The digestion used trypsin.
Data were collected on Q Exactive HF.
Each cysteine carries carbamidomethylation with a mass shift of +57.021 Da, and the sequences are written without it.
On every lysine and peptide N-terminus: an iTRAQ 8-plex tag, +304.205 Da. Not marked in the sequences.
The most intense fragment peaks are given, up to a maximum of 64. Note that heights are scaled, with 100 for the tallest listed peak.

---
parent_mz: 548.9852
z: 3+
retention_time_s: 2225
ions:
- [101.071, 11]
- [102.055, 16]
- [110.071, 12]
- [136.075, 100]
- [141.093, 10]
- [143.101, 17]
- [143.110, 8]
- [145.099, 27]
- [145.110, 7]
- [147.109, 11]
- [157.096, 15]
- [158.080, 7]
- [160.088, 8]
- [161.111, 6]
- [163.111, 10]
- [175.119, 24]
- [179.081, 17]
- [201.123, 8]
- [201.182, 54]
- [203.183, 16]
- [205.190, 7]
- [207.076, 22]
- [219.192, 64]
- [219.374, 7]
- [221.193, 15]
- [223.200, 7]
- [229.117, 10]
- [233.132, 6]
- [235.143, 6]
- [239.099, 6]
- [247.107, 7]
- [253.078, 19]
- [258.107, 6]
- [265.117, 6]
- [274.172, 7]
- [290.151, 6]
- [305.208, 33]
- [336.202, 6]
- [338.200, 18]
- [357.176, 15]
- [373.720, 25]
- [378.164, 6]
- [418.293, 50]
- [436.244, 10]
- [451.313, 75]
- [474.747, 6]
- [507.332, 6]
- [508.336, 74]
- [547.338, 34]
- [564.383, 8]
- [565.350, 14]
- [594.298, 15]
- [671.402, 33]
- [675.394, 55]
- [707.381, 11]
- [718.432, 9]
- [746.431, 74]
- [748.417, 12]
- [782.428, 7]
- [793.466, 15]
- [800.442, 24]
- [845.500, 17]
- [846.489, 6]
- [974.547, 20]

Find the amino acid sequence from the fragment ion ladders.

Given a precursor m/z of 548.9852 and a charge of 3+, the neutral mass equals 1643.934 Da.

y ions: C-terminus first, starting mass water plus a proton (19.018):
y1 451.313: +432.295 = K(+304.21)
y2 508.336: +57.023 = G
y3 671.402: +163.066 = Y
y4 800.442: +129.040 = E
Subtract the last y ion from the whole peptide (MH+): 844.50 = residues left unassigned

Here is the b series, read from the N-terminus and starting from a proton (1.007):
b1 418.293: +417.286 = L/I with the terminal +304.21
b2 547.338: +129.045 = E
b3 675.394: +128.056 = Q
b4 746.431: +71.037 = A
b5 845.500: +99.069 = V
b6 974.547: +129.047 = E
Subtract the last b ion from the whole peptide (MH+, less water): 652.38 = residues left unassigned

The matching sequence is IEQAVEYGK, which has a calculated mass of 1643.934 Da. Caveat: nothing in these steps tells L from I.

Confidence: 99%
Assigned peaks: 101.071: immonium Q, 102.055: immonium E, 136.075: immonium Y, 201.123: internal VE-CO, 229.117: internal VE, 258.107: internal EQ, 305.208: tag ion, 336.202: y3++, 418.293: b1, 451.313: y1, 508.336: y2, 547.338: b2, 671.402: y3, 675.394: b3, 718.432: a4, 746.431: b4, 782.428: y4-H2O, 800.442: y4, 845.500: b5, 974.547: b6